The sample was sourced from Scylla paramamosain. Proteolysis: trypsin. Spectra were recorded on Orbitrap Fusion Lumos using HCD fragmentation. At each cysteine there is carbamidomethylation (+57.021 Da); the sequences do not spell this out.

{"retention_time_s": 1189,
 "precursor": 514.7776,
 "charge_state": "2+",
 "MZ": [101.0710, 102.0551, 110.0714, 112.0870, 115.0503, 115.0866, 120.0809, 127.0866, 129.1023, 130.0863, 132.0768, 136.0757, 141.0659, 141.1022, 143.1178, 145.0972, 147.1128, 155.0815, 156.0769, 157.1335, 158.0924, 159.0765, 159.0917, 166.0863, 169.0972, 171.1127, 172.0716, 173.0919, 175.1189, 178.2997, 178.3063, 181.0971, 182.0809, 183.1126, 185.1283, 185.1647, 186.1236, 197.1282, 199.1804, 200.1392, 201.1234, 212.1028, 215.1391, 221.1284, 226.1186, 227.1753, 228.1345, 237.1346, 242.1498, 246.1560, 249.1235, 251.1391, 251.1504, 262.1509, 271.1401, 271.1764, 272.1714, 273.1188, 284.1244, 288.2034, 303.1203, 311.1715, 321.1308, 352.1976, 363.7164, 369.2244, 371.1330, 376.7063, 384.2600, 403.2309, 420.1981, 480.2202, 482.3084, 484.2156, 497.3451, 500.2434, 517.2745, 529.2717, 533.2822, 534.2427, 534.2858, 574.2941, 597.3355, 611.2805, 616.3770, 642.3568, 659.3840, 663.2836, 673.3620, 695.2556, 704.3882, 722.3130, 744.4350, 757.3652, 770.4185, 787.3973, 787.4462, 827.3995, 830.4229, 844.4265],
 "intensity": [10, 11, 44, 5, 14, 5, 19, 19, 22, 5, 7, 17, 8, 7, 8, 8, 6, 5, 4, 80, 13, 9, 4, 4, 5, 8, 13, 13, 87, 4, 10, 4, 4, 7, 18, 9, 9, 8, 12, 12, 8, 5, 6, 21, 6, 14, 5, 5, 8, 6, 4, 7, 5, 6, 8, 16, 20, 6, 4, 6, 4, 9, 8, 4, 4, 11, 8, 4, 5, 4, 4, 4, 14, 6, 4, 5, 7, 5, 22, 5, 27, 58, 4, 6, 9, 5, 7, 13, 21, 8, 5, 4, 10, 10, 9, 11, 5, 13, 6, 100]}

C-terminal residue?
The residue is arginine (R).

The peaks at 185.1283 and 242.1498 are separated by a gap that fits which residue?
Gap: 57.0215 | Match: glycine (G) | Residue mass: 57.0215

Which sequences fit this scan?
AIGNVGNLDR - secure, 99%

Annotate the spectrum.
112.0870 is R-NH3 immonium; 157.1335 is a2; 158.0924 is y1-NH3; 175.1189 is y1; 185.1283 is b2; 242.1498 is b3; 271.1401 is internal-GNV; 273.1188 is y2-NH3; 403.2309 is y3; 500.2434 is y4-NH3; 517.2745 is y4; 574.2941 is y5; 673.3620 is y6; 827.3995 is y8-NH3; 844.4265 is y8